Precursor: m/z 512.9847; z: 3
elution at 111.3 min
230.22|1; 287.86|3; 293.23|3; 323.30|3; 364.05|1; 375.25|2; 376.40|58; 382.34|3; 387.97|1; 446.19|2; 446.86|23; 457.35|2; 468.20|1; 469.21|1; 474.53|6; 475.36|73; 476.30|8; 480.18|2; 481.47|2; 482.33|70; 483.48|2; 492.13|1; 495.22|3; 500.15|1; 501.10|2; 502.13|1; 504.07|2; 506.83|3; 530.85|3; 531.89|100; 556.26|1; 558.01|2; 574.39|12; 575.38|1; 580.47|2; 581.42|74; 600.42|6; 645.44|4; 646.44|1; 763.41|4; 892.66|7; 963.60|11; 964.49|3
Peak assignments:
m/z 287.86: y3^2
m/z 323.30: y4^2
m/z 376.40: y1
m/z 382.34: b5^2
m/z 446.86: b6^2
m/z 475.36: y2
m/z 476.30: y2 13C
m/z 482.33: b7^2
m/z 531.89: b8^2
m/z 574.39: y3
m/z 575.38: y3 13C
m/z 581.42: b9^2
m/z 600.42: b4
m/z 645.44: y4
m/z 646.44: y4 13C
m/z 763.41: b5
m/z 892.66: b6
m/z 963.60: b7
m/z 964.49: b7 13C
Peptide: (tmt)-ALSVYEAVVK(tmt) [0.99]
PTMs: a TMT 6/10/11-plex tag on the N-terminus and a TMT 6/10/11-plex tag on K10; Precursor error: -0.4 ppm; Cleavages seen: 6 of 9; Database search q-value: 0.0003; Source protein: F-box domain-containing protein (PAPYR_3496, A0ABQ8UMQ5); Location: 829-838; Protein's organism: Paratrimastix pyriformis; Neutral mass: 1535.932 Da; Order not fixed by the main ion series: A1-V4

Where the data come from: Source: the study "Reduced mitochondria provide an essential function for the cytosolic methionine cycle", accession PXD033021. The sample is from Paratrimastix pyriformis. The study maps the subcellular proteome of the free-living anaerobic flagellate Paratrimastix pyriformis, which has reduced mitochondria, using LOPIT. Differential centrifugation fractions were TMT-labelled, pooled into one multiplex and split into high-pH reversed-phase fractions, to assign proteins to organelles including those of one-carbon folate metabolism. The sample: material: cells; tmt channels: differential centrifugation subcellular fractions (LOPIT). The protein sample was treated with trypsin for digestion. The instrument in this experiment was Orbitrap Fusion; ions were fragmented by CID. Fragment m/z values are accurate only to about 0.5.